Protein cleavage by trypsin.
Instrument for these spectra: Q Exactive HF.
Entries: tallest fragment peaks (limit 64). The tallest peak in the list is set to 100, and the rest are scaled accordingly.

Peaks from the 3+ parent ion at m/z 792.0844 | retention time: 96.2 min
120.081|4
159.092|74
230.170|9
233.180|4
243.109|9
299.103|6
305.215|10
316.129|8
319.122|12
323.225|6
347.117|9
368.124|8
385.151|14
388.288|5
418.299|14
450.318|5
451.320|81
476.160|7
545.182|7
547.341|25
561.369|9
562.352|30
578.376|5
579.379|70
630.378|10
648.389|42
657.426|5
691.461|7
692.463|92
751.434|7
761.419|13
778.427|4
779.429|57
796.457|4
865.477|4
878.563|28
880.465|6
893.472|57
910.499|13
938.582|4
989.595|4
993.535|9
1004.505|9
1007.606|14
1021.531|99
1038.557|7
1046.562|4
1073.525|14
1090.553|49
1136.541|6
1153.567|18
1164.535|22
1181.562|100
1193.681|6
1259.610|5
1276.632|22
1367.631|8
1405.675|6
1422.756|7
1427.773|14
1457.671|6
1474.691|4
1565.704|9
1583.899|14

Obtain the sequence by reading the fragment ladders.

The precursor m/z of 792.0844 at charge 3+ translates to a neutral mass of 2373.231 Da.

y ions read from the C-terminal end; the starting point is water plus a proton (19.018):
y1 451.320: +432.302 = K(+304.21)
y2 579.379: +128.059 = Q
y3 692.463: +113.084 = L/I
y5 878.563: +186.100 = possibly S + V (order not shown)
y6 1007.606: +129.043 = E
y7 1193.681: +186.075 = W
Gap from the last y ion to MH+: 1180.56 = residues left unassigned

b ions read from the N-terminal end; the starting point is a proton (1.007):
b1 418.299: +417.292 = L/I with the terminal +304.21
b2 547.341: +129.042 = E
b3 648.389: +101.048 = T
b4 779.429: +131.040 = M
b5 893.472: +114.043 = N
b6 1021.531: +128.059 = Q
b7 1181.562: +160.031 = C(+57.02)
b8 1367.631: +186.069 = W

These singly charged ions give only part of the sequence: (tmtpro)-LETMNQC(cam)WE[186.100]LQK(tmtpro). Any L could be I.

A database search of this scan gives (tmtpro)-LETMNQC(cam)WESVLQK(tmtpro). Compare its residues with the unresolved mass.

The gap of 186.100 is SV, calculated 186.100.
The peptide's calculated mass is 2373.232 Da.

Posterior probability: 0.99
Labelled peaks: 451.320 = y(1)+, 579.379 = y(2)+, 692.463 = y(3)+, 878.563 = y(5)+, 1007.606 = y(6)+, 1193.681 = y(7)+, 418.299 = b(1)+, 547.341 = b(2)+, 648.389 = b(3)+, 779.429 = b(4)+, 893.472 = b(5)+, 1021.531 = b(6)+, 1181.562 = b(7)+, 1367.631 = b(8)+, 561.369 = y(2)-H2O+, 562.352 = y(2)-NH3+, 989.595 = y(6)-H2O+, 630.378 = b(3)-H2O+, 761.419 = b(4)-H2O+, 1004.505 = b(6)-NH3+, 1164.535 = b(7)-NH3+, 1565.704 = b(10)-H2O+, 751.434 = a(4)+, 865.477 = a(5)+, 993.535 = a(6)+, 1153.567 = a(7)+, 243.109 = internal NQ, 316.129 = internal WE, 319.122 = internal C(cam)W-CO, 347.117 = internal C(cam)W, 476.160 = internal C(cam)WE, 159.092 = Imm-W, 305.215 = cleaved tag